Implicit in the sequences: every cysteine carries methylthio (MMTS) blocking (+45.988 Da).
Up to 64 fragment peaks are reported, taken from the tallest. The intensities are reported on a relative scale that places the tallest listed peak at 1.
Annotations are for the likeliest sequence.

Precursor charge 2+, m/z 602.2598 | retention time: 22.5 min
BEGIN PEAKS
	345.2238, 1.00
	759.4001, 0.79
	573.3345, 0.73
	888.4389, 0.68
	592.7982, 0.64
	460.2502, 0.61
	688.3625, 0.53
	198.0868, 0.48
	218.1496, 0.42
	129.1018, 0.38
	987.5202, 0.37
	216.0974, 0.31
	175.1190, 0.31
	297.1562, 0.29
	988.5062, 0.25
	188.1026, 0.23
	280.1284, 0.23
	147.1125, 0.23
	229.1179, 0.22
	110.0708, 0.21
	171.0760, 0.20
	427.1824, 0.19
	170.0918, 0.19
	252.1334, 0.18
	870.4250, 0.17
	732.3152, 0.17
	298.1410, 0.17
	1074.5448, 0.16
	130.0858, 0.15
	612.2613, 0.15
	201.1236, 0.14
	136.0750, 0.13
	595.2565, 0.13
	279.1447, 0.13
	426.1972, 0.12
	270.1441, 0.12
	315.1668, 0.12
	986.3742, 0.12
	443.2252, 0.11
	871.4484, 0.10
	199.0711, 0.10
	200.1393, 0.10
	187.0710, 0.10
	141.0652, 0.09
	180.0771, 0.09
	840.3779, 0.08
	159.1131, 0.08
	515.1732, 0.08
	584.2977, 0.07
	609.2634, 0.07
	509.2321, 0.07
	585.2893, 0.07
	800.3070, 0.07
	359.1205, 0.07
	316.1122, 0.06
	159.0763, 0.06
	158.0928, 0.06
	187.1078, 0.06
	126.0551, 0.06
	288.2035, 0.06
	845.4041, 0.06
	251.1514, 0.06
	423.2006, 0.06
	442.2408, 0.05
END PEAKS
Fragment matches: 110.0708 is imm H, 129.1018 is y1-H2O+, 130.0858 is y1-NH3+, 147.1125 is y1+, 159.0763 is a2+, 187.0710 is b2+, 200.1393 is y2-H2O+, 201.1236 is y2-NH3+, 216.0974 is a3+, 218.1496 is y2+, 315.1668 is y3-H2O+, 359.1205 is b4+, 423.2006 is y7++, 509.2321 is y9++, 595.2565 is y5+, 609.2634 is b6+, 732.3152 is y6+, 845.4041 is y7+, 986.3742 is b9+
Peptide call: ADGDLHCLDAK (99%)
Modified residues: only the fixed ones; Calculated mass: 1202.5060 Da; Residues whose order the peaks leave open: A1-D2, G3-D4, C7-D9

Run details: Digested with trypsin. Instrument: Orbitrap Exploris 480 (fragmentation by HCD).